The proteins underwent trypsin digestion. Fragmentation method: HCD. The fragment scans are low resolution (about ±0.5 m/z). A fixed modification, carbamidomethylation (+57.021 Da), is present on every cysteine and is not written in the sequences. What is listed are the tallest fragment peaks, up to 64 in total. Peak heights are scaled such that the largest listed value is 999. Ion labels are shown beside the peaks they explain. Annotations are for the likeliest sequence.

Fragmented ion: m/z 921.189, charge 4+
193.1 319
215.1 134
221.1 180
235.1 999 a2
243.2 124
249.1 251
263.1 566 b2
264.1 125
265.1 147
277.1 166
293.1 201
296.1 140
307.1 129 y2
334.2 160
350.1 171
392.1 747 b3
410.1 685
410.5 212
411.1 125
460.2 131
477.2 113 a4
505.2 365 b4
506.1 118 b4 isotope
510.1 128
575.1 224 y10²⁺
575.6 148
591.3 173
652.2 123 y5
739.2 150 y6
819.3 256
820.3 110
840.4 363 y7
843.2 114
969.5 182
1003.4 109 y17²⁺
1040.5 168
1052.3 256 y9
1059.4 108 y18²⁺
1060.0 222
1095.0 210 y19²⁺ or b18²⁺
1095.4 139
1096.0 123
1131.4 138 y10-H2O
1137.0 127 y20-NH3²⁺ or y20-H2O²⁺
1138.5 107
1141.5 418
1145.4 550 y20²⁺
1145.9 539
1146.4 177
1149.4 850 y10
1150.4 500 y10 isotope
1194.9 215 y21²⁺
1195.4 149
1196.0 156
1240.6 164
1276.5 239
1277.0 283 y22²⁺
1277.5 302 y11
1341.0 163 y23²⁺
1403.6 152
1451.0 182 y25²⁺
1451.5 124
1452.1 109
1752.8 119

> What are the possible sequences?
DFELYLGYEYVTALQNLRESKPPDTSTDECK (prob. 0.99)

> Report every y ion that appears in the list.
y2, y5, y6, y7, y9, y10, y11, y17, y18, y20, y21, y22, y23 and y25.

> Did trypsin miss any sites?
1, on the C-terminal side of R18.